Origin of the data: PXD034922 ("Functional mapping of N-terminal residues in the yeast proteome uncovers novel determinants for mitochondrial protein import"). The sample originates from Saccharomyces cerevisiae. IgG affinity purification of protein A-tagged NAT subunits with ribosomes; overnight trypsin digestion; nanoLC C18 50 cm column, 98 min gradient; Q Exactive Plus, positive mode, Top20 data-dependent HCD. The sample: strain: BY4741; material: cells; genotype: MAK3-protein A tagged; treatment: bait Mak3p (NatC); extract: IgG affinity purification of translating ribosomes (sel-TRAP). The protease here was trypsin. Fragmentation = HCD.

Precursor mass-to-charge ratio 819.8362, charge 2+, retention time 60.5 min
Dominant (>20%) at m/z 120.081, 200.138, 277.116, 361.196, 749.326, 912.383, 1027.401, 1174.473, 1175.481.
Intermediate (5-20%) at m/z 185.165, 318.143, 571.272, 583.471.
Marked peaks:
y2 361.196
y6 749.326
y7 912.383
y8 1027.401
y9 1174.473
b3-H2O 318.143
internal-FE 277.116
imm(F) 120.081
y9 iso1 1175.481
Putative IDs:
1. STFEFDYSGEDWR, 90%
PTMs: none; Formula: C74H95N17O26; Theoretical neutral mass: 1637.6634 Da; Cleavages seen: 5 of 12; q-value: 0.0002; Precursor neutral mass: 1637.658 Da; Order not shown by the fragments: S1-E4, S8-D11, W12-R13